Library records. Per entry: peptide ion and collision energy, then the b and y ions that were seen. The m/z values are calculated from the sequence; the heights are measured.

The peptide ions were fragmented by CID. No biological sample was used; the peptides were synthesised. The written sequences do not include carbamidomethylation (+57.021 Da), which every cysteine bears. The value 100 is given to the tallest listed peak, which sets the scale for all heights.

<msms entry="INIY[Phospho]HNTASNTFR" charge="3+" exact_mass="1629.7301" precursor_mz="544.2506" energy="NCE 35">
<mz>1007.435 910.438 835.350 796.395 759.330 728.816 721.307 702.309 695.347 655.282 645.767 624.310 584.248 537.278 524.252 504.221 468.702 455.723 423.235 418.179 398.701 341.218 322.187 312.659 228.134 175.119</mz>
<abundance>1.0 2.0 2.0 11.0 52.0 1.0 2.0 100.0 15.0 2.0 23.0 43.0 1.0 19.0 9.0 12.0 14.0 2.0 5.0 4.0 2.0 4.0 2.0 2.0 17.0 2.0</abundance>
<ion>"b8" "y8" "b6" "y7" "y12^2+" "b12^2+" "b5" "y11^2+" "y6" "b11^2+" "y10^2+" "y5" "b4" "y4" "y9^2+" "b8^2+" "b7^2+" "y8^2+" "y3" "b6^2+" "y7^2+" "b3" "y2" "y5^2+" "b2" "y1"</ion>
</msms>

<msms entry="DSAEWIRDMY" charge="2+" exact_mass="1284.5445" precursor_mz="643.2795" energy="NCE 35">
<mz>1104.478 1083.493 1012.456 973.437 883.413 858.410 702.309 697.334 589.225 585.766 584.250 552.743 542.250 506.731 487.222 442.210 429.709 428.149 403.146 313.122 274.103 203.066 182.081</mz>
<abundance>98.7 6.6 15.8 52.6 63.1 27.6 50.0 68.4 40.8 30.3 100.0 100.0 15.8 2.6 47.4 2.6 2.6 7.9 26.3 5.3 5.3 2.6 9.2</abundance>
<ion>"b9" "y8" "y7" "b8" "y6" "b7" "b6" "y5" "b5" "y9^2+" "y4" "b9^2+" "y8^2+" "y7^2+" "b8^2+" "y6^2+" "b7^2+" "y3" "b4" "y2" "b3" "b2" "y1"</ion>
</msms>

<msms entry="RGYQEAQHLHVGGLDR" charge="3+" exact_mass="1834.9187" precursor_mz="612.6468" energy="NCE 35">
<mz>1083.533 1003.543 970.449 866.484 840.416 833.390 831.411 811.905 773.897 753.400 730.374 717.355 705.331 688.845 666.344 660.334 634.294 616.341 601.823 566.305 542.270 517.273 505.252 502.275 485.728 460.251 433.746 417.199 403.230 377.193 353.169 317.651 290.146 175.119</mz>
<abundance>30.0 5.0 19.0 21.0 8.0 57.0 71.0 5.0 6.0 100.0 2.0 5.0 10.0 9.0 4.0 28.0 20.0 14.0 25.0 4.0 53.0 72.0 8.0 14.0 88.0 7.0 8.0 1.0 2.0 17.0 3.0 2.0 2.0 4.0</abundance>
<ion>"b9" "y9" "b8" "y8" "y15^2+" "b7" "b15^2+" "y14^2+" "b14^2+" "y7" "y13^2+" "b13^2+" "b6" "b12^2+" "y12^2+" "b11^2+" "b5" "y6" "y11^2+" "y10^2+" "b9^2+" "y5" "b4" "y9^2+" "b8^2+" "y4" "y8^2+" "b7^2+" "y3" "b3" "b6^2+" "b5^2+" "y2" "y1"</ion>
</msms>

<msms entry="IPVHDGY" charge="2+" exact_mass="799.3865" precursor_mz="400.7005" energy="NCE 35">
<mz>687.310 619.320 590.257 562.298 491.188 447.271 354.130 344.158 310.213 295.632 239.103 211.144 182.081</mz>
<abundance>95.0 9.0 25.0 5.0 3.0 5.0 4.0 100.0 2.0 1.0 4.0 8.0 6.0</abundance>
<ion>"y6" "b6" "y5" "b5" "y4" "b4" "y3" "y6^2+" "b3" "y5^2+" "y2" "b2" "y1"</ion>
</msms>

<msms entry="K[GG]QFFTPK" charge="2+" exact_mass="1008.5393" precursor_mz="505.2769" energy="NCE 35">
<mz>863.441 767.409 766.388 665.341 639.350 518.272 492.282 371.204 345.213 244.166 147.113</mz>
<abundance>3.0 16.0 64.0 25.0 100.0 14.0 17.0 23.0 30.0 48.0 2.0</abundance>
<ion>"b6" "y6" "b5" "b4" "y5" "b3" "y4" "b2" "y3" "y2" "y1"</ion>
</msms>

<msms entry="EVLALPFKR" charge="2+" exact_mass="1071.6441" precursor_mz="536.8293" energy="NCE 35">
<mz>844.540 731.456 660.419 547.335 526.324 472.308 450.282 422.774 413.239 366.232 342.202 330.713 274.171 229.118 175.119</mz>
<abundance>23.0 38.0 36.0 100.0 5.0 12.0 2.0 63.0 14.0 5.0 8.0 5.0 3.0 11.0 4.0</abundance>
<ion>"y7" "y6" "y5" "y4" "b5" "y8^2+" "y3" "y7^2+" "b4" "y6^2+" "b3" "y5^2+" "y4^2+" "b2" "y1"</ion>
</msms>

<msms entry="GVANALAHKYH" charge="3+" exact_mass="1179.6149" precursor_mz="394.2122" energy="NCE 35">
<mz>513.280 477.251 420.230 342.177 157.097</mz>
<abundance>100.0 7.0 1.0 1.0 5.0</abundance>
<ion>"b10^2+" "y8^2+" "y7^2+" "b4" "b2"</ion>
</msms>

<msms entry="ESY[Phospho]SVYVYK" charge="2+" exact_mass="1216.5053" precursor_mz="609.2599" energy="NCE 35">
<mz>1071.407 1001.438 908.344 809.275 758.408 671.376 572.308 547.144 544.739 501.223 409.245 310.176</mz>
<abundance>2.0 6.0 2.0 1.0 14.0 11.0 97.0 4.0 5.0 10.0 71.0 100.0</abundance>
<ion>"b8" "y7" "b7" "b6" "y6" "y5" "y4" "b4" "y8^2+" "y7^2+" "y3" "y2"</ion>
</msms>

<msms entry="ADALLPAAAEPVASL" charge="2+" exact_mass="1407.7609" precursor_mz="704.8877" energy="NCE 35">
<mz>1190.642 1119.604 1038.583 925.499 923.483 794.441 757.409 723.404 686.372 652.366 615.335 581.329 486.292 484.277 371.193 290.171 258.108 219.134</mz>
<abundance>8.0 4.0 10.0 100.0 10.0 18.0 5.0 8.0 14.0 5.0 15.0 1.0 10.0 47.0 8.0 1.0 2.0 1.0</abundance>
<ion>"b13" "b12" "y11" "y10" "b10" "b9" "y8" "b8" "y7" "b7" "y6" "b6" "y5" "b5" "b4" "y3" "b3" "y2"</ion>
</msms>

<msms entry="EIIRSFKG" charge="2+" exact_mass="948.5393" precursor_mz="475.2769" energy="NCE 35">
<mz>746.420 707.420 599.351 594.336 512.319 438.235 437.761 410.756 373.713 354.214 243.134 204.134</mz>
<abundance>85.7 100.0 28.6 42.8 21.4 35.7 28.6 64.3 7.1 21.4 28.6 35.7</abundance>
<ion>"b6" "y6" "b5" "y5" "b4" "y4" "b7^2+" "y7^2+" "b6^2+" "y6^2+" "b2" "y2"</ion>
</msms>

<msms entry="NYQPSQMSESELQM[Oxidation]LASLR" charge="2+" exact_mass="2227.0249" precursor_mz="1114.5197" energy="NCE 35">
<mz>1940.836 1853.804 1822.867 1782.767 1725.815 1669.683 1638.783 1522.648 1510.724 1394.589 1379.683 1292.651 1281.505 1163.609 1152.463 1076.577 1065.431 1057.498 975.967 947.534 936.388 911.937 863.411 849.356 834.450 718.315 706.392 690.345 590.257 559.356 503.225 446.272 406.172 375.235</mz>
<abundance>1.0 9.0 36.0 3.0 3.0 4.0 2.0 4.0 10.0 4.0 20.0 8.0 4.0 19.0 2.0 9.0 3.0 7.0 31.0 13.0 5.0 100.0 2.0 8.0 14.0 3.0 11.0 1.0 2.0 8.0 1.0 8.0 9.0 9.0</abundance>
<ion>"b17" "b16" "y16" "b15" "y15" "b14" "y14" "b13" "y13" "b12" "y12" "y11" "b11" "y10" "b10" "y9" "b9" "y18^2+" "y17^2+" "y8" "b8" "y16^2+" "y15^2+" "b7" "y7" "b6" "y6" "y12^2+" "b5" "y5" "b4" "y4" "b3" "y3"</ion>
</msms>

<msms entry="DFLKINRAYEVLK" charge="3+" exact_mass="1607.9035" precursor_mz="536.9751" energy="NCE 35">
<mz>887.510 747.446 731.906 722.408 675.364 673.911 651.371 625.830 617.366 561.309 553.322 504.282 496.780 488.308 479.777 444.259 439.758 376.187 359.265 263.103 260.197</mz>
<abundance>1.0 3.0 13.0 4.0 17.0 100.0 2.0 15.0 48.0 2.0 47.0 2.0 6.0 4.0 2.0 4.0 1.0 4.0 6.0 16.0 3.0</abundance>
<ion>"b7" "y12^2+" "b12^2+" "y6" "b11^2+" "y11^2+" "y5" "b10^2+" "b5" "b9^2+" "y9^2+" "b4" "y8^2+" "y4" "b8^2+" "b7^2+" "y7^2+" "b3" "y3" "b2" "y2"</ion>
</msms>

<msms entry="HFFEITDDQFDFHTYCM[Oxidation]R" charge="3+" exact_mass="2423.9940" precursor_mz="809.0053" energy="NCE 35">
<mz>1542.654 1420.577 1395.585 1292.519 1280.558 1145.450 1144.475 1133.490 1125.948 1070.941 1052.431 1030.423 1005.431 997.406 972.415 932.885 890.404 883.355 876.343 840.360 825.819 775.377 771.830 768.306 746.296 710.792 674.330 646.763 645.248 573.229 561.246 515.715 482.185 442.181 432.203 322.154 285.135</mz>
<abundance>3.0 2.0 9.0 3.0 2.0 21.0 33.0 4.0 3.0 100.0 2.0 13.0 14.0 22.0 2.0 17.0 8.0 7.0 20.0 7.0 5.0 3.0 2.0 12.0 14.0 16.0 8.0 7.0 8.0 3.0 7.0 11.0 4.0 3.0 3.0 1.0 24.0</abundance>
<ion>"b12" "y10" "b11" "y9" "b10" "y8" "y17^2+" "b9" "b17^2+" "y16^2+" "b16^2+" "y7" "b8" "y15^2+" "b15^2+" "y14^2+" "b7" "y6" "y13^2+" "b13^2+" "y12^2+" "b6" "b12^2+" "y11^2+" "y5" "y10^2+" "b5" "y9^2+" "y4" "y8^2+" "b4" "y7^2+" "y3" "y6^2+" "b3" "y2" "b2"</ion>
</msms>

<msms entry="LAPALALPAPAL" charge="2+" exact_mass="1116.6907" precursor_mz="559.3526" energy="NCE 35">
<mz>818.513 765.487 652.403 650.424 581.366 537.340 468.282 466.302 353.218 300.192</mz>
<abundance>5.0 1.0 6.0 19.0 91.0 100.0 17.0 6.0 1.0 4.0</abundance>
<ion>"b9" "y8" "y7" "b7" "y6" "b6" "y5" "b5" "b4" "y3"</ion>
</msms>